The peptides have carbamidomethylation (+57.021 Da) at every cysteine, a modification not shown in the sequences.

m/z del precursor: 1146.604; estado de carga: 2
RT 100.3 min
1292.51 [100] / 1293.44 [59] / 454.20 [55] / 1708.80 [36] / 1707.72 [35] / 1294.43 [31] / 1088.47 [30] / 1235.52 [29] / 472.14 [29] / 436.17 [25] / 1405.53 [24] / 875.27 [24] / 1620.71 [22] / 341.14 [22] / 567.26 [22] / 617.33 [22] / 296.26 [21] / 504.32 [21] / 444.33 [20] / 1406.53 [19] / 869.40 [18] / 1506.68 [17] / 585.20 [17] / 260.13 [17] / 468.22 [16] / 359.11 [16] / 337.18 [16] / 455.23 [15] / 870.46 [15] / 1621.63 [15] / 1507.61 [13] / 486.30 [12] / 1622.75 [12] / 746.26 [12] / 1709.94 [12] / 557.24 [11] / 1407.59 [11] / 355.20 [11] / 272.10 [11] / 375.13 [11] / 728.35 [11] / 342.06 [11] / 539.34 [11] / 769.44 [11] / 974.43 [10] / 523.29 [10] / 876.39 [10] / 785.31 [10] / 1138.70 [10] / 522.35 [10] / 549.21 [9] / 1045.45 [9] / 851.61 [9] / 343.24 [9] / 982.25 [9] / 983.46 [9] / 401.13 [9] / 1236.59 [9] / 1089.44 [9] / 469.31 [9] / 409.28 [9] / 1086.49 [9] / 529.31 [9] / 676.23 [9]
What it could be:
1. LTVSAISNTIGFNVEEIEDIK	99%
Modified residues: none; Chemical formula: C101H166N24O36; Theoretical neutral mass: 2291.1897 Da; Bond coverage: 16 of 20; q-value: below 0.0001; Order not shown by the fragments: L1-S4, I20-K21
Identified fragments: 260.13 = y2, 375.13 = y3, 401.13 = b4, 454.20 = b5-H2O, 455.23 = b5-H2O isotope, 472.14 = b5, 504.32 = y4, 557.24 = a6, 567.26 = b6-H2O, 585.20 = b6, 617.33 = y5, 728.35 = y6-H2O, 746.26 = y6, 769.44 = b8-NH3, 869.40 = b9-H2O, 875.27 = y7, 876.39 = y7 isotope, 974.43 = y8, 1088.47 = y9, 1089.44 = y9 isotope, 1235.52 = y10, 1236.59 = y10 isotope, 1292.51 = y11, 1293.44 = y11 isotope, 1405.53 = y12, 1406.53 = y12 isotope, 1506.68 = y13, 1507.61 = y13 isotope, 1620.71 = y14, 1621.63 = y14 isotope, 1707.72 = y15, 1708.80 = y15 isotope

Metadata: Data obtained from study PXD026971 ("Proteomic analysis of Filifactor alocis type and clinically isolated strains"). The sample was sourced from Filifactor alocis. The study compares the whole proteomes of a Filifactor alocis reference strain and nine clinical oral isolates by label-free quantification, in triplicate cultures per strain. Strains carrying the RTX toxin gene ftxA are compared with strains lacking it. Recorded for this sample: material: cells; medium: fastidious anaerobe agar; time: 3 days; extract: tryptic digest (PreOmics iST). Enzyme used for proteolysis: trypsin. Instrument: Orbitrap Fusion (fragmentation by HCD). MS2 resolution: low (0.5 m/z tolerance).